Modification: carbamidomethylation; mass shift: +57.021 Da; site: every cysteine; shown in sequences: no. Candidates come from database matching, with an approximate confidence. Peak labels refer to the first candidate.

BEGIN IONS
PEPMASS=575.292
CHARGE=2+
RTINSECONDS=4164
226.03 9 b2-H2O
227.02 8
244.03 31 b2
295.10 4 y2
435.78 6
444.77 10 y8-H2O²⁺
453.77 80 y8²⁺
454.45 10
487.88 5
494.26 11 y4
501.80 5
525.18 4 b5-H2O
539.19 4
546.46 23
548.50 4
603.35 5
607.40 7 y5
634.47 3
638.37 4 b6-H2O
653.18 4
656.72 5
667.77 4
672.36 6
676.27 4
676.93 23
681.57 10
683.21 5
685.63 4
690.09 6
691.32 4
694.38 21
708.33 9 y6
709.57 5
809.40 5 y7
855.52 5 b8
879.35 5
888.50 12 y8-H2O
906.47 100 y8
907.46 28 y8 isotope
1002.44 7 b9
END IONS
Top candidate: DQPTTIKAFE
Reliability: confident
PTMs: none; Calculated monoisotopic mass: 1148.5714 Da; Explained intensity: 65%; Backbone bonds with an ion: 7 of 9

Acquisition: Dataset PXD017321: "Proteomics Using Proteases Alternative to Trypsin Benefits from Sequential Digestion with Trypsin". The sample material stems from Schizosaccharomyces pombe OY26. The sample: strain: oy26; material: whole cell lysate; extract: in-gel digest with AspN. Protein cleavage by Asp-N. Acquired on LTQ Orbitrap Elite with CID. Fragment tolerance: 0.5 m/z.